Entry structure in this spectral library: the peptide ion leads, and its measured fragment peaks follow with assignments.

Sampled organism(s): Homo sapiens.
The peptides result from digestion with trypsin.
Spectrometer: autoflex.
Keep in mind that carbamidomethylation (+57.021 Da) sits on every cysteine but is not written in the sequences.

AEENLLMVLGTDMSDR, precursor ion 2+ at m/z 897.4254
[
{244.094, 6} (internal EN)
{303.170, 6}
{313.155, 7}
{326.131, 7}
{378.146, 7}
{414.197, 19}
{428.212, 7}
{444.174, 17} (b4+)
{452.248, 6}
{487.225, 6}
{498.216, 12}
{508.210, 8} (y4+)
{515.249, 7}
{557.256, 30} (b5+)
{623.237, 8}
{623.253, 8} (y5+)
{625.312, 8}
{626.274, 26}
{642.340, 21}
{653.309, 11} (b6-NH3+)
{670.346, 29} (b6+)
{671.340, 12}
{675.357, 10}
{708.423, 11}
{724.288, 30} (y6+)
{725.346, 37}
{726.337, 8}
{743.427, 7}
{759.407, 15}
{759.908, 30}
{772.410, 9}
{781.314, 100} (y7+)
{784.310, 6}
{788.440, 10}
{801.384, 17} (b7+)
{821.428, 9}
{827.492, 7}
{847.409, 8}
{875.417, 19}
{884.426, 8}
{894.398, 65} (y8+)
{900.458, 19} (b8+)
{925.461, 15}
{925.966, 22}
{938.501, 6}
{948.100, 6}
{975.509, 9}
{980.521, 6}
{981.489, 6}
{981.998, 33}
{993.469, 36} (y9+)
{1013.531, 15} (b9+)
{1031.533, 26}
{1036.561, 6}
{1038.552, 10}
{1087.052, 8}
{1124.507, 35} (y10+)
{1126.489, 11}
{1126.514, 13}
{1153.588, 6} (b11-H2O+)
{1179.560, 6}
{1237.591, 11} (y11+)
{1238.597, 20}
{1239.584, 7}
]
Confidence: 99%